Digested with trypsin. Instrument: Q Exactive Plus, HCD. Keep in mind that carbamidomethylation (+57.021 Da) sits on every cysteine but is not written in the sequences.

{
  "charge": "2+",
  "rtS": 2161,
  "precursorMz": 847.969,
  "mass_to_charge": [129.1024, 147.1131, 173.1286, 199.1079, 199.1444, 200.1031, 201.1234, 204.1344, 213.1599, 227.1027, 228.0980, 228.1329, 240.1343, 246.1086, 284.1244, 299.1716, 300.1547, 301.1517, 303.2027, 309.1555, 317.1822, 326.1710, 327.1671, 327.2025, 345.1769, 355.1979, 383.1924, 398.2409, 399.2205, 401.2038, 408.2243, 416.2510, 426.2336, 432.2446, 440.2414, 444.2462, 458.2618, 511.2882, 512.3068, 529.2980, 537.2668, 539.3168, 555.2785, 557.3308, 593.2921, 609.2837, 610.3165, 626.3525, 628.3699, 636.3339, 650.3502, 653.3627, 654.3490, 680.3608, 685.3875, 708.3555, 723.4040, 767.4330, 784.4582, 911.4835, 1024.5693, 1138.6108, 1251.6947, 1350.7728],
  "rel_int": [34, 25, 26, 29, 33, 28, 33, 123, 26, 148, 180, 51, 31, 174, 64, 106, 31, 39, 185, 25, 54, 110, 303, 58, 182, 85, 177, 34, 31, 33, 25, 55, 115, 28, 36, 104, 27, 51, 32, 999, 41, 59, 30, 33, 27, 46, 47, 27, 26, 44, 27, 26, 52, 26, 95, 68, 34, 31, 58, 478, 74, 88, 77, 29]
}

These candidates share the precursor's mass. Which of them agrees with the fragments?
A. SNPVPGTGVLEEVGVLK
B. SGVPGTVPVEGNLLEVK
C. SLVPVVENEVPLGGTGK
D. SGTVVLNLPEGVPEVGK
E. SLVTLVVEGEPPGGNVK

It's D: SGTVVLNLPEGVPEVGK. Matched b and y fragment ions: 1 for A, 1 for B, 3 for C, 18 for D and 2 for E.

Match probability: 0.99
Assignments:
mz,ion
129.1024,y1-H2O
147.1131,y1
173.1286,TV-CO internal
199.1079,PE-CO internal
199.1444,VV internal
201.1234,TV internal
204.1344,y2
213.1599,VL internal
227.1027,PE internal
228.0980,b3-H2O
228.1329,LN internal
246.1086,b3
284.1244,PEG internal
303.2027,y3
317.1822,a4
326.1710,VPE internal
327.1671,b4-H2O
327.2025,VLN internal
345.1769,b4
383.1924,PEGV internal
416.2510,a5
426.2336,b5-H2O
432.2446,y4
444.2462,b5
511.2882,y5-H2O
529.2980,y5
539.3168,b6-H2O
557.3308,b6
609.2837,PEGVPE internal
626.3525,y12++
628.3699,y6
653.3627,b7-H2O
654.3490,b7-NH3
685.3875,y7
767.4330,b8-NH3
784.4582,b8
911.4835,y9
1024.5693,y10
1138.6108,y11
1251.6947,y12
1350.7728,y13